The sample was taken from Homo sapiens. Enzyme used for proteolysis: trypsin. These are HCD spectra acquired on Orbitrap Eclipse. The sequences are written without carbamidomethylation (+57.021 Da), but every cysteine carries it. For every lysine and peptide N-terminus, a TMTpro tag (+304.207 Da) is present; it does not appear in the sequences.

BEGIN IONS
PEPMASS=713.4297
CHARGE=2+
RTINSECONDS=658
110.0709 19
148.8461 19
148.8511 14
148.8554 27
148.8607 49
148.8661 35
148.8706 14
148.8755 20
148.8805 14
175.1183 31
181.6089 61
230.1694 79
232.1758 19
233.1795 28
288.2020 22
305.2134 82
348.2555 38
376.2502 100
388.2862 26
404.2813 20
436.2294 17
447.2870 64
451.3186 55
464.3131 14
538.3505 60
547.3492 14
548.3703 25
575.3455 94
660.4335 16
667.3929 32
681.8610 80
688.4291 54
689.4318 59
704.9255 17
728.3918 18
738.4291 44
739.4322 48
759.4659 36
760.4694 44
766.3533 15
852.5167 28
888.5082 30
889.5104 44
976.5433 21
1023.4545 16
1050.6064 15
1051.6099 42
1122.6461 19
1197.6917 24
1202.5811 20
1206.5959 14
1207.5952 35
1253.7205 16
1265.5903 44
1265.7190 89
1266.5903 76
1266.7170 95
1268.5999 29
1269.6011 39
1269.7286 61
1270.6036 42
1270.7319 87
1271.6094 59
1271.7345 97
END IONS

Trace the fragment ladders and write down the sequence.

For the precursor at m/z 713.4297 in charge state 2+, the neutral mass is 1424.845 Da.

y ladder, read from the C-terminal end, beginning with water plus a proton (19.018):
y1 451.3186: +432.3008 = K(+304.21)
y2 538.3505: +87.0319 = S
y3 667.3929: +129.0424 = E
y4 738.4291: +71.0362 = A
y 1050.6064: +312.1773 = a gap of unknown composition
MH+ exceeds the last y ion by 375.25, corresponding to A with the terminal +304.21

We read the b series from the N-terminus, starting from a proton (1.007):
b1 376.2502: +375.2429 = A with the terminal +304.21
b2 447.2870: +71.0368 = A
b3 575.3455: +128.0585 = Q
b4 688.4291: +113.0836 = L/I
b5 759.4659: +71.0368 = A
b6 888.5082: +129.0423 = E
Between the last b ion and the whole peptide (MH+ - H2O): 519.33 = a gap, perhaps K(+304.21) + S

Match: AAQLAESK, calculated mass 1424.848 Da. Telling L from I takes more than these masses.

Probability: 0.99
Fragment assignments:
451.32 → y1
538.35 → y2
667.39 → y3
738.43 → y4
1050.61 → y7
376.25 → b1
447.29 → b2
575.35 → b3
688.43 → b4
759.47 → b5
888.51 → b6
348.26 → a1
547.35 → a3
660.43 → a4
305.21 → tag ion